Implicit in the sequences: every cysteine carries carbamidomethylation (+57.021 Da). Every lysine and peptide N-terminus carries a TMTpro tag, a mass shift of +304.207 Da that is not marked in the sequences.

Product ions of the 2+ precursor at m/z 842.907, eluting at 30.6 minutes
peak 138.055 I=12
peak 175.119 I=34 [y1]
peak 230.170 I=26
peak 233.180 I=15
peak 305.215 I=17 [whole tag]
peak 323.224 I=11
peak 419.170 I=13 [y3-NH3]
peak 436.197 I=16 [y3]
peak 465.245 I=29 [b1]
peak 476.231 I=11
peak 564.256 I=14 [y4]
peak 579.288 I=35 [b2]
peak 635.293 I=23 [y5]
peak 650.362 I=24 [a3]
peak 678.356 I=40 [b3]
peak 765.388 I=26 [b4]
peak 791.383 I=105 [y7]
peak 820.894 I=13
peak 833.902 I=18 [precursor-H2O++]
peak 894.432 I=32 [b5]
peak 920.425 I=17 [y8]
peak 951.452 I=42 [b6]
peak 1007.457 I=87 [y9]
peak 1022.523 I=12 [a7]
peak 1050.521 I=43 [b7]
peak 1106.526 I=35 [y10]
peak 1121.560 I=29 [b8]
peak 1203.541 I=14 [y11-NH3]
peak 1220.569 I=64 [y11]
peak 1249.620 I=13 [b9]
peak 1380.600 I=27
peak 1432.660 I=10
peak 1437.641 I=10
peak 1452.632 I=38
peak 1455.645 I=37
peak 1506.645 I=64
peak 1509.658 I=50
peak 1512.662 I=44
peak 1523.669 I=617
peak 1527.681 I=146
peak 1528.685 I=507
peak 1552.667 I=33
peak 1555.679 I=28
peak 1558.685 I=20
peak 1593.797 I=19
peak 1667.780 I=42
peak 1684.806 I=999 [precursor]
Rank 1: CNVSEGVAQCTR
Chance of being right: 99%
Not ruled out: nothing close
Elemental formula: C60[13C]7H114N20[15N]2O24S2
Intensity explained: 50%

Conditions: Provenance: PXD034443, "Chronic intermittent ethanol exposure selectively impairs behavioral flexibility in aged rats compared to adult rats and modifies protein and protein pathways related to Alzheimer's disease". In terms of species, the sample is from Rattus norvegicus. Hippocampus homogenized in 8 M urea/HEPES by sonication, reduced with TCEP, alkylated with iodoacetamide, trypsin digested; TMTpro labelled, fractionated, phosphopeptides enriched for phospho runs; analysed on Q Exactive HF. Sample conditions: material: hippocampus; time: young adult (8 weeks old at start); tmt mix: ethanol gavage and water gavage rats; fraction: 15. The enzyme used for digestion was trypsin. Which instrument? Q Exactive HF.